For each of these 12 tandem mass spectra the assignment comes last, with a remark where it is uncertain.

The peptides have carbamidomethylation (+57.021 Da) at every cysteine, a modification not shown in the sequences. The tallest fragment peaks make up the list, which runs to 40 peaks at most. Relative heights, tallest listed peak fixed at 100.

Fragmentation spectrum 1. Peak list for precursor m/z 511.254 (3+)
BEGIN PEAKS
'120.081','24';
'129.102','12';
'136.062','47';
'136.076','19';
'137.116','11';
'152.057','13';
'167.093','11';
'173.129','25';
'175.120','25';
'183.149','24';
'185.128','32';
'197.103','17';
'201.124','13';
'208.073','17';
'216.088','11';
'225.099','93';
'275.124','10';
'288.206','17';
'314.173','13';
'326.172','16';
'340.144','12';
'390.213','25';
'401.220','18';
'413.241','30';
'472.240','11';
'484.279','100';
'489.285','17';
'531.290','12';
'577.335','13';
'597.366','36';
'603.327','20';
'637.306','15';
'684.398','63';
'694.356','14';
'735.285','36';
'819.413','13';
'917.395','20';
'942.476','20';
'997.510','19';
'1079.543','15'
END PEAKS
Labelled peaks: 185.13: y1 +R[Label:13C(6)15N(4)] | 314.17: y2 +E | 413.24: y3 +V | 484.28: y4 +A | 597.37: y5 +L | 684.40: y6 +S | 735.29: b6 | 637.31: b6-H3PO4 | 917.40: b8-H2O
First choice: K[Label:13C(6)15N(2)]QSS[Phospho]SEISLAVER[Label:13C(6)15N(4)], tentative; K[Label:13C(6)15N(2)]QS[Phospho]SSEISLAVER[Label:13C(6)15N(4)], doubtful; K[Label:13C(6)15N(2)]QSSS[Phospho]EISLAVER[Label:13C(6)15N(4)], doubtful
Protein's organism: Homo sapiens; Neutral mass: 1530.740 Da

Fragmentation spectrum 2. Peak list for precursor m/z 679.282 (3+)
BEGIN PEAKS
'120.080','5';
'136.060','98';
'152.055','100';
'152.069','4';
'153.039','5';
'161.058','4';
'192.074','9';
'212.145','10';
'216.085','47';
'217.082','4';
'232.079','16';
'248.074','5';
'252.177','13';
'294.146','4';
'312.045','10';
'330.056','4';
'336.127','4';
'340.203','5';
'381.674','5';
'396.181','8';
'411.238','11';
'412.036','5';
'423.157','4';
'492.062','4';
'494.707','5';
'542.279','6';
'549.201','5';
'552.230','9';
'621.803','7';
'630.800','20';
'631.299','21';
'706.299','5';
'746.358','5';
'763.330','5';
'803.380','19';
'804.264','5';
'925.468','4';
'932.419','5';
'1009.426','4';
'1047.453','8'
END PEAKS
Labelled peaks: 212.15: y2 +GK[Label:13C(6)15N(2)] | 340.20: y3 +Q | 411.24: y4 +A | 542.28: y5 +M | 746.36: y7 +GF | 803.38: y8 +G | 932.42: y9 +E | 1047.45: y10 +D | 396.18: b4 | 804.26: b8 | 552.23: b6-H3PO4 | 706.30: b8-H3PO4 | 763.33: b9-H3PO4 | 336.13: internal-GFM | 120.08: immonium F
First choice: DGGR[Label:13C(6)15N(4)]SS[Phospho]PGGQDEGGFMAQGK[Label:13C(6)15N(2)], leaning; DGGR[Label:13C(6)15N(4)]S[Phospho]SPGGQDEGGFMAQGK[Label:13C(6)15N(2)], doubtful
Protein's organism: Homo sapiens; Neutral mass: 2034.824 Da

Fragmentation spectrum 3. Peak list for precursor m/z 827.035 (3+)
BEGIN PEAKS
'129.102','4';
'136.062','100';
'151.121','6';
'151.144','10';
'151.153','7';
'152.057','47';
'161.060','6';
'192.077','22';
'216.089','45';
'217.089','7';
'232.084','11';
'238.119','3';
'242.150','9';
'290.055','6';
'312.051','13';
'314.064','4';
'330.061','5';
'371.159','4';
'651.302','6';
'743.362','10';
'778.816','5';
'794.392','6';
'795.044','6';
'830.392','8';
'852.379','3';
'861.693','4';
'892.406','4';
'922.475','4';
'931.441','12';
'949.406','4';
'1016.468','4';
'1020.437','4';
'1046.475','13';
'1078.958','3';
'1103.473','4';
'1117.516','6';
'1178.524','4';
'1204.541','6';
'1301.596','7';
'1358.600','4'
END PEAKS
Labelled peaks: 242.15: y2 +GR[Label:13C(6)15N(4)] | 743.36: y7 | 830.39: y8 +S | 931.44: y9 +T | 1046.48: y10 +D | 1117.52: y11 +A | 1204.54: y12 +S | 1301.60: y13 +P | 651.30: y13++ | 1358.60: y14 +G | 892.41: b8 | 949.41: b9 +G | 1020.44: b10 +A | 1178.52: b12 +TG | 922.48: b10-H3PO4 | 1103.47: b11-H2O | 794.39: precursor-H3PO4+++ | 371.16: internal-PSAD
First choice: R[Label:13C(6)15N(4)]ASGLS[Phospho]TEGATGPSADTSGSELDGR[Label:13C(6)15N(4)], tentative; R[Label:13C(6)15N(4)]AS[Phospho]GLSTEGATGPSADTSGSELDGR[Label:13C(6)15N(4)], doubtful; R[Label:13C(6)15N(4)]ASGLST[Phospho]EGATGPSADTSGSELDGR[Label:13C(6)15N(4)], doubtful
Protein's organism: Homo sapiens; Neutral mass: 2478.083 Da

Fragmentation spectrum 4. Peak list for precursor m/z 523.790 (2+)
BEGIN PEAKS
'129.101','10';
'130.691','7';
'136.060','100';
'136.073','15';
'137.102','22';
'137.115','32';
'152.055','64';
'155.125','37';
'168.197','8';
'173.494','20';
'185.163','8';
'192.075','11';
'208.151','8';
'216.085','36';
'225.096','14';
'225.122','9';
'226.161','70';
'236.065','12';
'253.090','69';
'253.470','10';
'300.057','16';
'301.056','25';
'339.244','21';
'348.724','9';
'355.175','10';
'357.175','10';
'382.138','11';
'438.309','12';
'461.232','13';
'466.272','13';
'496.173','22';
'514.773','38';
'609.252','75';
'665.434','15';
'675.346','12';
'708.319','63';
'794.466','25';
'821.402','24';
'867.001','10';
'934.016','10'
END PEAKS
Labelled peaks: 155.13: y1 +K[Label:13C(6)15N(2)] | 226.16: y2 +A | 339.24: y3 +I | 438.31: y4 +V | 665.43: y6 +NI | 794.47: y7 +E | 466.27: y8++ +H | 253.09: b2 +DH | 496.17: b4 +EN | 609.25: b5 +I | 708.32: b6 +V | 821.40: b7 +I | 137.12: y1-H2O | 208.15: y2-H2O | 225.10: a2 | 514.77: precursor-H2O++ | 357.18: internal-ENI
First choice: DHENIVIAK[Label:13C(6)15N(2)], confident
Formula: C39[13C]6H75N11[15N]2O15; Share of listed intensity explained: 55%; Protein's organism: Homo sapiens; Neutral mass: 1045.565 Da; Residues whose order the peaks leave open: none

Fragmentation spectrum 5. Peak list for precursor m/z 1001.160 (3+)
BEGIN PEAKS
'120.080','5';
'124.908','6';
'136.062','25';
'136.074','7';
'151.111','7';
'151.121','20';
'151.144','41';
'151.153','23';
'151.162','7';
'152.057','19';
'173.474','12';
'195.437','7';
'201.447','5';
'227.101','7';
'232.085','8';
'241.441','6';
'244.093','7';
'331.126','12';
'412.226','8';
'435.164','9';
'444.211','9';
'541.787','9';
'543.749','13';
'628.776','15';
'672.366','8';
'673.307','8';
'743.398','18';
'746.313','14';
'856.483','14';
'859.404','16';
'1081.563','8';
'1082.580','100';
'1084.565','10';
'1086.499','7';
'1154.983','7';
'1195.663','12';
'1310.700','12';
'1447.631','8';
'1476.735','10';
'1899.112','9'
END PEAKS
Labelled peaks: nothing assigned
First choice: none found
Neutral mass: 3000.458 Da

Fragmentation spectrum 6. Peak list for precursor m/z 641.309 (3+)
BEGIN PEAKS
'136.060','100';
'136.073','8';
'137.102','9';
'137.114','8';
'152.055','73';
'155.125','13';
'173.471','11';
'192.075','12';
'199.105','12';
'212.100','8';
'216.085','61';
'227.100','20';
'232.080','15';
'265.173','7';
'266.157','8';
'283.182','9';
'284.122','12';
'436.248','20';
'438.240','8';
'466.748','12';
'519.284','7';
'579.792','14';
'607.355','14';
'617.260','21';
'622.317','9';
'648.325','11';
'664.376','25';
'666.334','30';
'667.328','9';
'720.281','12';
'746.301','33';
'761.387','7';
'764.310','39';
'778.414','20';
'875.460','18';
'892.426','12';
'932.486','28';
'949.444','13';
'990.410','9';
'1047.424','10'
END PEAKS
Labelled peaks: 155.13: y1 +K[Label:13C(6)15N(2)] | 283.18: y2 +Q | 607.36: y5 +PNI | 664.38: y6 +G | 778.41: y7 +N | 875.46: y8 +P | 438.24: y8++ | 932.49: y9 +G | 466.75: y9++ | 579.79: y11++ +PE | 764.31: b6 | 990.41: b8 +PE | 1047.42: b9 +G | 137.11: y1-H2O | 265.17: y2-H2O | 266.16: y2-NH3 | 761.39: y7-NH3 | 436.25: b4-H3PO4 | 617.26: b5-H2O | 666.33: b6-H3PO4 | 746.30: b6-H2O | 892.43: b8-H3PO4 | 949.44: b9-H3PO4 | 199.11: internal-EP-CO | 212.10: internal-PN | 227.10: internal-EP | 284.12: internal-PEG | 667.33: b6-H3PO4 iso1
First choice: R[Label:13C(6)15N(4)]SS[Phospho]ITEPEGPNGPNIQK[Label:13C(6)15N(2)], tentative; R[Label:13C(6)15N(4)]S[Phospho]SITEPEGPNGPNIQK[Label:13C(6)15N(2)], tentative
Protein's organism: Homo sapiens; Neutral mass: 1920.905 Da

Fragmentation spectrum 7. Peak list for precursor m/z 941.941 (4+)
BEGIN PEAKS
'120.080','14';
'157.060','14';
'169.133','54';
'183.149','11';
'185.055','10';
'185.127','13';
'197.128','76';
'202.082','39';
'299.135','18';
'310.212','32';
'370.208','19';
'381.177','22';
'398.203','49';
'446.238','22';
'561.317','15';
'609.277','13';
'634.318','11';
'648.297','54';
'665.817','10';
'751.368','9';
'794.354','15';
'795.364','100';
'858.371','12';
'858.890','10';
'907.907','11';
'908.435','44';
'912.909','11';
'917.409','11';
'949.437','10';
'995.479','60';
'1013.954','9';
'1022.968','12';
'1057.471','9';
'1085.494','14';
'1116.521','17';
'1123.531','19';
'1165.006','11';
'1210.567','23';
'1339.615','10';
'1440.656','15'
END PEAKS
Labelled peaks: nothing assigned
First choice: unknown
Neutral mass: 3763.735 Da

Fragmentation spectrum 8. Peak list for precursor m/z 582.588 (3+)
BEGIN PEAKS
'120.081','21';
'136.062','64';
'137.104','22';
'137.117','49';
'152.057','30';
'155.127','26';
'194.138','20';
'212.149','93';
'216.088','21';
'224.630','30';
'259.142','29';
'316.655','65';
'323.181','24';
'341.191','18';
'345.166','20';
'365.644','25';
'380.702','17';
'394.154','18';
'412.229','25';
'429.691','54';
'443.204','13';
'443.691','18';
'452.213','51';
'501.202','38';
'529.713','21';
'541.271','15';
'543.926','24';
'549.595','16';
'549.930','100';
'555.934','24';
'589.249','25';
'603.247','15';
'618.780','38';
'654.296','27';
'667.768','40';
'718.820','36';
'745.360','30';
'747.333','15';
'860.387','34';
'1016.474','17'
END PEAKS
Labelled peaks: 155.13: y1 +K[Label:13C(6)15N(2)] | 212.15: y2 +G | 341.19: y3 +E | 412.23: y4 +A | 541.27: y5 +E | 745.36: y7 +GF | 860.39: y8 +D | 1016.47: y10 +GV | 224.63: b3++ +R[Label:13C(6)15N(4)]R[Label:13C(6)15N(4)]D | 365.64: b5++ +S[Phospho]D | 394.15: b6++ +G | 443.69: b7++ +V | 501.20: b8++ +D | 529.71: b9++ +G | 603.25: b10++ +F | 667.77: b11++ +E | 137.12: y1-H2O | 194.14: y2-H2O | 323.18: y3-H2O | 259.14: b4-H3PO4++ | 316.66: b5-H3PO4++ | 345.17: b6-H3PO4++ | 452.21: b8-H3PO4++ | 618.78: b11-H3PO4++ | 654.30: b12-H3PO4++ | 718.82: b13-H3PO4++ | 747.33: b14-H3PO4++ | 549.93: precursor-H3PO4+++ | 120.08: immonium F
First choice: R[Label:13C(6)15N(4)]R[Label:13C(6)15N(4)]DS[Phospho]DGVDGFEAEGK[Label:13C(6)15N(2)], confident
Formula: C48[13C]18H105N12[15N]10O30P; Share of listed intensity explained: 76%; Protein's organism: Homo sapiens; Neutral mass: 1744.742 Da; Residues whose order the peaks leave open: R1-D3, S4-D5

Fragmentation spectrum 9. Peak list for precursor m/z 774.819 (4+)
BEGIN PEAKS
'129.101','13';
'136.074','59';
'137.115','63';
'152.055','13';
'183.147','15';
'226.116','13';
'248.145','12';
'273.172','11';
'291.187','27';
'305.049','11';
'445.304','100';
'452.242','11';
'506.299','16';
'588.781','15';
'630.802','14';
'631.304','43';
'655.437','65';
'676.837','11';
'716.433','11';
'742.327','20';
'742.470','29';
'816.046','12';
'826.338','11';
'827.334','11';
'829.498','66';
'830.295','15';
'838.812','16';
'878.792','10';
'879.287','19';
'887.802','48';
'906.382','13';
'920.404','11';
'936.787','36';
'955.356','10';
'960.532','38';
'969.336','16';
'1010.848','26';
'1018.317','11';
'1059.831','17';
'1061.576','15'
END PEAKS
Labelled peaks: nothing assigned
First choice: no peptide assigned
Neutral mass: 3095.247 Da

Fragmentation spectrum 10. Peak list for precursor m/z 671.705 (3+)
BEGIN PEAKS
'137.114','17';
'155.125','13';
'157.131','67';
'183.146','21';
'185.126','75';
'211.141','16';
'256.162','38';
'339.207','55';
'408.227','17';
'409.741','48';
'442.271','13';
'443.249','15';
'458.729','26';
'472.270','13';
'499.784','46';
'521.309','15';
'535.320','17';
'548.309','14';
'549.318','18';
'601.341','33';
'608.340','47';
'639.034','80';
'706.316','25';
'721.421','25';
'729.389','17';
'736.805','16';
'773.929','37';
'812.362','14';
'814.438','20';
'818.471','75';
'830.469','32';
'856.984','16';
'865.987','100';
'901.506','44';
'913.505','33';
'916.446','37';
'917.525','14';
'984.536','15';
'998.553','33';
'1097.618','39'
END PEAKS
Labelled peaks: 155.13: y1 +K[Label:13C(6)15N(2)] | 339.21: y3 +PS | 706.32: y6 +SLS[Phospho] | 916.45: y8 +PL | 458.73: y8++ | 185.13: b2 +LA | 256.16: b3 +A | 442.27: b8++ | 998.55: b9 +D | 499.78: b9++ | 1097.62: b10 +V | 549.32: b10++ | 137.11: y1-H2O | 408.23: y4-H3PO4 | 521.31: y5-H3PO4 | 608.34: y6-H3PO4 | 721.42: y7-H3PO4 | 818.47: y8-H3PO4 | 409.74: y8-H3PO4++ | 773.93: y14-H3PO4++ | 830.47: y15-H3PO4++ | 865.99: y16-H3PO4++ | 901.51: y17-H3PO4++ | 157.13: a2 | 639.03: precursor-H3PO4+++ | 183.15: internal-PL-CO | 211.14: internal-PL
First choice: LAALK[Label:13C(6)15N(2)]R[Label:13C(6)15N(4)]PDDVPLSLS[Phospho]PSK[Label:13C(6)15N(2)], confident
Formula: C67[13C]18H148N15[15N]8O29P; Share of listed intensity explained: 82%; Protein's organism: Homo sapiens; Neutral mass: 2012.093 Da; Residues whose order the peaks leave open: L1-A2, L4-D8, P11-L12, S13-S15, P16-S17

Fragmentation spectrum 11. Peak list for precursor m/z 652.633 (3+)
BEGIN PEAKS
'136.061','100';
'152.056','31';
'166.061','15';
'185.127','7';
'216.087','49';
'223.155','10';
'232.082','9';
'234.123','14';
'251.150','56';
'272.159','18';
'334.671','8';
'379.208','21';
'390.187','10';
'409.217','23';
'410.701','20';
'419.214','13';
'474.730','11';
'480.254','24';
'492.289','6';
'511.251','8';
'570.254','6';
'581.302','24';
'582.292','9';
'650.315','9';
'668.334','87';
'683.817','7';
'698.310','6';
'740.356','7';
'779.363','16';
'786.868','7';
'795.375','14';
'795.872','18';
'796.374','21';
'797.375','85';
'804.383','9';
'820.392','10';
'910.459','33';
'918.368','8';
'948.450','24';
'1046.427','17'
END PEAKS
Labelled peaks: 185.13: y1 +R[Label:13C(6)15N(4)] | 272.16: y2 +S | 409.22: y3 +H | 480.25: y4 +A | 581.30: y5 +T | 668.33: y6 +S | 334.67: y6++ | 797.38: y7 +E | 910.46: y8 +L | 251.15: b2 +LH | 379.21: b3 +Q | 492.29: b4 +L | 918.37: b8 | 1046.43: b9 +Q | 779.36: y7-H2O | 390.19: y7-H2O++ | 511.25: y9-NH3++ | 683.82: y13-H3PO4++ | 740.36: y14-H3PO4++ | 804.38: y15-H3PO4++ | 820.39: b8-H3PO4 | 410.70: b8-H3PO4++ | 948.45: b9-H3PO4 | 474.73: b9-H3PO4++ | 223.16: a2
First choice: LHQLS[Phospho]GSDQLESTAHSR[Label:13C(6)15N(4)], tentative; LHQLSGS[Phospho]DQLESTAHSR[Label:13C(6)15N(4)], tentative
Protein's organism: Homo sapiens; Neutral mass: 1954.877 Da

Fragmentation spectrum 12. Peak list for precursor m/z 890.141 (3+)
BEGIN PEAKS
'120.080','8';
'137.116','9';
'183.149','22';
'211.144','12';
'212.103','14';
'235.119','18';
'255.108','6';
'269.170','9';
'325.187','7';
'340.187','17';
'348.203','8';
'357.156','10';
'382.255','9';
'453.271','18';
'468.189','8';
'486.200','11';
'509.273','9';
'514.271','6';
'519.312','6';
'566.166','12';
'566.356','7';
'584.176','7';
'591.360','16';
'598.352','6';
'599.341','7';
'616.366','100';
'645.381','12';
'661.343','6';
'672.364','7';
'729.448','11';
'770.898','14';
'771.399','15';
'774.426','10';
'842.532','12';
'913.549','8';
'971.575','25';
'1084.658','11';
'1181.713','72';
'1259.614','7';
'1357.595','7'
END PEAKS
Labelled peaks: 269.17: y2 +NK[Label:13C(6)15N(2)] | 382.26: y3 +I | 519.31: y4 +H | 616.37: y5 +P | 729.45: y6 +I | 842.53: y7 +L | 971.58: y8 +E | 1084.66: y9 +I | 1181.71: y10 +P | 591.36: y10++ | 913.55: y16++ | 137.12: y1-H2O | 599.34: y5-NH3 | 255.11: b3-H3PO4 | 584.18: b5-NH3 | 1357.60: b12-NH3 | 183.15: internal-IP-CO | 211.14: internal-IP | 212.10: internal-PN | 235.12: internal-PH | 325.19: internal-PNI | 340.19: internal-PIE | 348.20: internal-IPH | 453.27: internal-IPIE | 509.27: internal-PSPNI | 566.36: internal-PIELI | 120.08: immonium F
First choice: QGS[Phospho]FTIEK[Label:13C(6)15N(2)]PSPNIPIELIPHINK[Label:13C(6)15N(2)], leaning; QGSFT[Phospho]IEK[Label:13C(6)15N(2)]PSPNIPIELIPHINK[Label:13C(6)15N(2)], doubtful; QGSFTIEK[Label:13C(6)15N(2)]PS[Phospho]PNIPIELIPHINK[Label:13C(6)15N(2)], doubtful
Protein's organism: Homo sapiens; Neutral mass: 2667.401 Da

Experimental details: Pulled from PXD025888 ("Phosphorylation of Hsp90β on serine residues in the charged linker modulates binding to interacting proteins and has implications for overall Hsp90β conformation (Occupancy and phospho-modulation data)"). The sample material stems from Homo sapiens. The experiment used Orbitrap Fusion as its mass spectrometer.